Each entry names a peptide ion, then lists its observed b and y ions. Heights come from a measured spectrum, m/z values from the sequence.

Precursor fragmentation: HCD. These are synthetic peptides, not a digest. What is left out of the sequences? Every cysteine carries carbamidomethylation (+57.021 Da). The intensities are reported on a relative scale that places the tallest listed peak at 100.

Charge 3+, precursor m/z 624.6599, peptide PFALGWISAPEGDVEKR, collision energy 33
(1200.62 6) y11
(1087.54 29) y10
(1000.51 12) y9
(943.50 2) b9
(929.47 100) y8
(887.96 4) y16++
(872.47 5) b8
(832.42 21) y7
(814.43 6) y15++
(785.43 8) b7
(778.91 4) y14++
(722.36 10) y13++
(703.37 30) y6
(693.85 2) y12++
(672.35 45) b6
(646.35 5) y5
(600.81 5) y11++
(544.27 6) y10++
(531.32 12) y4
(500.76 12) y9++
(486.27 15) b5
(465.24 87) y8++
(432.26 4) y3
(429.25 11) b4
(352.19 3) y6++
(316.17 29) b3
(303.21 14) y2
(245.13 20) b2
(175.12 9) y1

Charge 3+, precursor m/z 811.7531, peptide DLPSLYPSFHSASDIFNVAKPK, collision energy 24
(1276.69 2) y12
(1118.62 2) y10
(1103.07 65) y20++
(1054.54 30) y19++
(1011.03 18) y18++
(954.49 63) y17++
(946.45 3) b17++
(916.56 2) y8
(872.95 100) y16++
(824.43 2) y15++
(803.48 4) y7
(707.38 5) y13++
(701.84 2) b13++
(689.35 5) b6
(656.41 3) y6
(526.29 5) b5
(458.78 2) y8++
(413.20 4) b4
(372.26 3) y3
(326.17 3) b3
(244.17 10) y2
(229.12 18) b2
(147.11 3) y1

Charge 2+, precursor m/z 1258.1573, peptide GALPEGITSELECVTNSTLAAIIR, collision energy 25
(1877.96 9) y17
(1776.92 7) y16
(1689.88 5) y15
(1671.79 2) b16
(1560.84 11) y14
(1557.75 2) b15
(1456.70 6) b14
(1447.76 12) y13
(1357.63 3) b13
(1318.71 14) y12
(1229.65 3) y23++
(1197.60 8) b12
(1194.13 14) y22++
(1158.68 5) y11
(1137.59 100) y21++
(1068.56 7) b11
(1059.62 20) y10
(1024.54 1) y19++
(958.57 6) y9
(955.47 6) b10
(844.53 5) y8
(826.43 3) b9
(757.49 3) y7
(739.40 6) b8
(656.45 3) y6
(638.35 13) b7
(543.36 9) y5
(525.27 3) b6
(472.32 8) y4
(468.25 2) b5
(401.29 9) y3
(339.20 1) b4
(288.20 8) y2
(175.12 6) y1

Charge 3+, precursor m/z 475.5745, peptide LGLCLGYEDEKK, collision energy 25
(1141.52 1) y9
(981.49 6) y8
(868.40 15) y7
(811.38 4) y6
(777.40 2) b7
(656.32 100) y11++
(648.32 13) y5
(627.81 26) y10++
(614.33 6) b6
(571.26 35) y9++
(557.31 3) b5
(519.28 9) y4
(491.25 10) y8++
(444.23 9) b4
(434.71 5) y7++
(406.20 2) y6++
(404.25 3) y3
(324.66 2) y5++
(284.20 2) b3
(275.21 6) y2
(260.14 2) y4++
(202.63 1) y3++
(171.11 14) b2
(147.11 9) y1
(138.11 1) y2++

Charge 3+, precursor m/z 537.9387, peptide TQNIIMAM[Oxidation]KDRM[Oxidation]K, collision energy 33
(1155.57 7) y9
(1042.48 13) y8
(911.44 11) y7
(840.41 5) y6
(755.88 7) y12++
(693.37 17) y5
(691.85 100) y11++
(634.83 29) y10++
(578.29 62) y9++
(565.28 10) y4
(521.75 30) y8++
(457.24 7) b4
(456.23 16) y7++
(450.25 14) y3
(420.71 3) y6++
(347.19 6) y5++
(344.16 22) b3
(294.15 4) y2
(230.11 96) b2
(225.63 1) y3++
(147.11 8) y1

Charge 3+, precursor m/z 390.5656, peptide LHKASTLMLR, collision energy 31
(919.54 7) y8
(791.44 23) y7
(751.45 1) b7
(720.41 7) y6
(638.36 4) b6
(633.38 7) y5
(537.31 2) b5
(532.33 32) y4
(528.80 11) y9++
(460.27 6) y8++
(450.28 8) b4
(419.24 100) y3
(379.25 4) b3
(288.20 34) y2
(269.16 1) b5++
(251.15 23) b2
(225.64 1) b4++
(210.13 2) y3++
(175.12 34) y1

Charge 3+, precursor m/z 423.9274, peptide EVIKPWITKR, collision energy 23
(800.48 34) y6
(753.43 4) b6
(703.42 3) y5
(570.87 10) y9++
(521.33 100) y8++
(517.35 15) y4
(464.79 58) y7++
(404.26 75) y3
(400.74 67) y6++
(352.22 2) y5++
(303.21 6) y2
(259.18 6) y4++
(229.12 15) b2
(202.63 9) y3++
(175.12 6) y1

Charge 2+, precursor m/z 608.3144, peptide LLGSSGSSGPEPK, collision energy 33
(1102.54 7) y12
(989.45 100) y11
(932.43 13) y10
(845.40 20) y9
(758.37 17) y8
(701.35 7) y7
(689.35 2) b8
(614.31 9) y6
(602.31 3) b7
(551.77 3) y12++
(527.28 9) y5
(470.26 8) y4
(373.21 2) y3
(371.23 2) b4
(284.20 8) b3
(244.17 22) y2
(227.18 29) b2
(147.11 9) y1

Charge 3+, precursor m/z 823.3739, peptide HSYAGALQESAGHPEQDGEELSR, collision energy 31
(1511.67 5) y14
(1424.64 4) y13
(1353.60 10) y12
(1296.58 6) y11
(1172.53 21) b12
(1166.03 25) y22++
(1159.52 100) y10
(1147.50 2) b22++
(1122.51 33) y21++
(1115.51 4) b11
(1062.47 10) y9
(1047.44 3) b20++
(1044.47 3) b10
(1040.98 22) y20++
(1005.46 21) y19++
(982.92 2) b19++
(976.95 5) y18++
(957.44 4) b9
(941.43 10) y17++
(933.43 12) y8
(889.89 3) b17++
(884.89 5) y16++
(828.40 6) b8
(820.86 5) y15++
(805.37 10) y7
(768.35 3) b15++
(756.34 10) y14++
(712.82 4) y13++
(700.34 9) b7
(690.34 28) y6
(677.31 5) y12++
(655.30 14) b13++
(648.79 8) y11++
(587.26 10) b6
(580.26 20) y10++
(522.74 2) b10++
(516.22 4) b5
(504.28 6) y4
(479.22 3) b9++
(459.20 16) b4
(414.70 2) b8++
(388.16 12) b3
(375.24 6) y3
(350.67 3) b7++
(262.15 4) y2
(225.10 65) b2
(175.12 9) y1

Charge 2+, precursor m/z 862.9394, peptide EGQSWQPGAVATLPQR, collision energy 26
(1410.75 2) y13
(1323.72 5) y12
(1137.64 19) y11
(1009.58 100) y10
(912.53 3) y9
(784.47 6) y7
(716.30 9) b6
(685.40 10) y6
(614.36 4) y5
(588.24 5) b5
(569.32 2) y11++
(513.31 5) y4
(402.16 6) b4
(400.23 22) y3
(315.13 3) b3
(175.12 2) y1

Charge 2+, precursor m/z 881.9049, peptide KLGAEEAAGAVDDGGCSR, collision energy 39
(1264.52 6) y13
(1135.48 9) y12
(1064.44 8) y11
(993.41 14) y10
(766.28 8) y7
(651.25 45) y6
(536.22 100) y5
(175.12 13) y1

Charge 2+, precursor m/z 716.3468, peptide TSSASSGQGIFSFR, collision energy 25
(1330.64 1) y13
(1257.57 1) b13
(1243.61 26) y12
(1156.57 28) y11
(1110.51 1) b12
(1085.54 100) y10
(1023.47 4) b11
(998.51 76) y9
(911.47 72) y8
(876.41 10) b10
(854.45 23) y7
(763.32 5) b9
(726.39 69) y6
(706.30 8) b8
(669.37 11) y5
(665.82 8) y13++
(622.31 30) y12++
(578.79 9) y11++
(578.24 2) b7
(556.29 67) y4
(543.27 10) y10++
(521.22 4) b6
(499.76 2) y9++
(456.24 1) y8++
(434.19 10) b5
(427.73 1) y7++
(409.22 36) y3
(347.16 14) b4
(322.19 12) y2
(276.12 12) b3
(189.09 22) b2
(175.12 11) y1

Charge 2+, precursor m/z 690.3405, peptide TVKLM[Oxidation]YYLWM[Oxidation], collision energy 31
(1214.63 5) b9
(1179.56 6) y8
(1028.55 25) b8
(915.46 15) b7
(791.34 2) y5
(752.40 11) b6
(628.28 4) y4
(607.82 2) b9++
(589.34 9) b5
(514.78 1) b8++
(465.22 12) y3
(458.24 3) b7++
(442.30 9) b4
(376.70 2) b6++
(352.13 89) y2
(329.22 2) b3
(201.12 8) b2
(166.05 100) y1